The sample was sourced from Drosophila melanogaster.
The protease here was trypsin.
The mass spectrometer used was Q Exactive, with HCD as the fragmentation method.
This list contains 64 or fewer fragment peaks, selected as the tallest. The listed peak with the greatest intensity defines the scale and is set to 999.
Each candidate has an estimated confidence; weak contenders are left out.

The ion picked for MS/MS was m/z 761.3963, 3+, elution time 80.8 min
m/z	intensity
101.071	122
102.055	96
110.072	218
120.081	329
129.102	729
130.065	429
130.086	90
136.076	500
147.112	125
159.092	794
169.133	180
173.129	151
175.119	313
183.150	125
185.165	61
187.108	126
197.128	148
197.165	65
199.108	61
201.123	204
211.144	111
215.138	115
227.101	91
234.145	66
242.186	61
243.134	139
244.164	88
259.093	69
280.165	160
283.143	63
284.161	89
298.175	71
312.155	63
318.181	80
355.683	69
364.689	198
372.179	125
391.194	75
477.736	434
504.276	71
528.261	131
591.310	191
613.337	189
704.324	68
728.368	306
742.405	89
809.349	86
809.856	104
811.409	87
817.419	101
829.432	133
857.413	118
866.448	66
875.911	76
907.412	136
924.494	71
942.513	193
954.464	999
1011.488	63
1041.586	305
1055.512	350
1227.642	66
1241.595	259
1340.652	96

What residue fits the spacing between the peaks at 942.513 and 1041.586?
The residue mass of valine (V) is 99.068, which matches the gap of 99.073.

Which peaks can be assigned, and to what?
imm E (102.055), imm H (110.072), imm W (159.092), int(SL-28) (173.129), y_1 (175.119), int(LT-18) (197.128), int(TP) (199.108), int(SL) (201.123), int(LT) (215.138), int(PE) (227.101), b_2 (242.186), int(LE) (243.134), int(EE) (259.093), b_5-18^2+ (298.175), y_6-18^2+ (355.683), y_6^2+ (364.689), int(LEE) (372.179), y_3 (391.194), y_8^2+ (477.736), y_4 (504.276), y_9^2+ (528.261), y_5 (591.310), y_6 (728.368), b_6 (742.405), b_7-18 (811.409), b_7 (829.432), y_7 (857.413), b_8-18 (924.494), b_8 (942.513), y_8 (954.464), b_9 (1041.586), y_9 (1055.512), y_10 (1241.595), y_11 (1340.652)

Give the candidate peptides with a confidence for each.
KLEELESLVWTPEHSLTDR
Estimated probability: 99%